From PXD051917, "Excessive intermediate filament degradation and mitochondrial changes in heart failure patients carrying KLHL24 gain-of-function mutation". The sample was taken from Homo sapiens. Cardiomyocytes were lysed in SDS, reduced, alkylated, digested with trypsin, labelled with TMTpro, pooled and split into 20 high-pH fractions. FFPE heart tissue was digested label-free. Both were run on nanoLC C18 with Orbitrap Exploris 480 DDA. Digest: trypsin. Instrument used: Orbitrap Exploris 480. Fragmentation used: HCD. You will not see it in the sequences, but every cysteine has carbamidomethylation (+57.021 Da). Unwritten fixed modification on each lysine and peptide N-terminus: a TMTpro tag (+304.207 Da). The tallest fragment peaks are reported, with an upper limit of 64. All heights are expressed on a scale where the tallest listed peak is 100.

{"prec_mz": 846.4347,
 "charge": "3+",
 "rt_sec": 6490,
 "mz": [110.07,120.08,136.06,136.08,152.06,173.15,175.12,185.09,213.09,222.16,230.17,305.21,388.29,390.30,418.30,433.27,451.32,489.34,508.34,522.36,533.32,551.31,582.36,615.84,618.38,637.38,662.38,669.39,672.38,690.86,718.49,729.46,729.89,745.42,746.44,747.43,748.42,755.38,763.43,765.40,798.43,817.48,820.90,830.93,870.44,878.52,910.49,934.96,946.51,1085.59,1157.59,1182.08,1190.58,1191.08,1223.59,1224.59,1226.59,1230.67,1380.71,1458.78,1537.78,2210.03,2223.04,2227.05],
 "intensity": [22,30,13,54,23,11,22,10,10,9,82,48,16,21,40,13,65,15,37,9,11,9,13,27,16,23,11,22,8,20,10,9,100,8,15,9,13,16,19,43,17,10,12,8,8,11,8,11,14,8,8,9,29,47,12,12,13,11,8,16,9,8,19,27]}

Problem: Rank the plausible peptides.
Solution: LAEQAERYDEMVESMK - 0.99

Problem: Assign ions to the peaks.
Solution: 136.08 imm(Y), 305.21 whole tag, 390.30 a1+, 418.30 b1+, 451.32 y1+, 489.34 b2+, 582.36 y2+, 618.38 b3+, 669.39 y3+, 690.86 b9++, 746.44 b4+, 755.38 b10++, 798.43 y4+, 817.48 b5+, 820.90 b11++, 870.44 b12++, 934.96 b13++, 946.51 b6+, 1085.59 b7-NH3+, 1157.59 y7+, 1380.71 b9+